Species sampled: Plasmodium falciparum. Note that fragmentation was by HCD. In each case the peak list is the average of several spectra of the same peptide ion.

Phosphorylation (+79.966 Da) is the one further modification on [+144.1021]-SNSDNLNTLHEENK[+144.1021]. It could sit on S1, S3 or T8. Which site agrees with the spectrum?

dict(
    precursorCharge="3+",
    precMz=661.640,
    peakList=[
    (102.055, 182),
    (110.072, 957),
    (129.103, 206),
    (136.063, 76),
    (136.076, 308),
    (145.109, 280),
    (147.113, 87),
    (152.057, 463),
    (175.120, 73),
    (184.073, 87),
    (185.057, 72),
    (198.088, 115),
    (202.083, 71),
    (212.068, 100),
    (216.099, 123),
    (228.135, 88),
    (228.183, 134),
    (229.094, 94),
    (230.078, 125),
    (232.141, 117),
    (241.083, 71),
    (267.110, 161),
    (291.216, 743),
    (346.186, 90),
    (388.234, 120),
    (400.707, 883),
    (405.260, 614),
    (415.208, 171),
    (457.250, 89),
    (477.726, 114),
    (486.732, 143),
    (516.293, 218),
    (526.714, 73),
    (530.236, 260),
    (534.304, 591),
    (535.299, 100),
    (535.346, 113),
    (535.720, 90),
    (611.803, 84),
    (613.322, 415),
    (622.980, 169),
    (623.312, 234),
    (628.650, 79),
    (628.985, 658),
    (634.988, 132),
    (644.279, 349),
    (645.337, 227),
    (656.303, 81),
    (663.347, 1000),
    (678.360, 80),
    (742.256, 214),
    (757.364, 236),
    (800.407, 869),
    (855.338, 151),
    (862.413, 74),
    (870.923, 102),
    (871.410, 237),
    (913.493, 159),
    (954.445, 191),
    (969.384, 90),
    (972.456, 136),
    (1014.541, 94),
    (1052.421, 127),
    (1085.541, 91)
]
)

The site of modification is S3; the peptide is [+144.1021]-SNS[+79.9663]DNLNTLHEENK[+144.1021]. S3, not S1, is consistent with b1 at 232.141 and b2 at 346.186. It is S3, and not T8, that fits b5 at 742.256, b6 at 855.338 and y7 at 1014.541.

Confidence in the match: high, 98%
Ions assigned:
102.055,Imm-E
110.072,Imm-H
145.109,tag ion
198.088,internal-NT-H2O
202.083,internal-DN-CO
216.099,internal-NT
228.135,internal-NL
230.078,internal-DN
232.141,b1
267.110,internal-HE
291.216,y1
346.186,b2
388.234,y2-NH3
400.707,y5^2
405.260,y2
415.208,b3-H3PO4
457.250,y6^2
516.293,y3-H2O
530.236,b4-H3PO4
534.304,y3
535.299,y3 13C
611.803,b10-H3PO4^2
628.985,p-H3PO4^3
644.279,b5-H3PO4
645.337,y4-H2O
663.347,y4
678.360,y10^2
742.256,b5
757.364,b6-H3PO4
800.407,y5
855.338,b6
871.410,b7-H3PO4
913.493,y6
969.384,b7
972.456,b8-H3PO4
1014.541,y7
1052.421,b8-H2O
1085.541,b9-H3PO4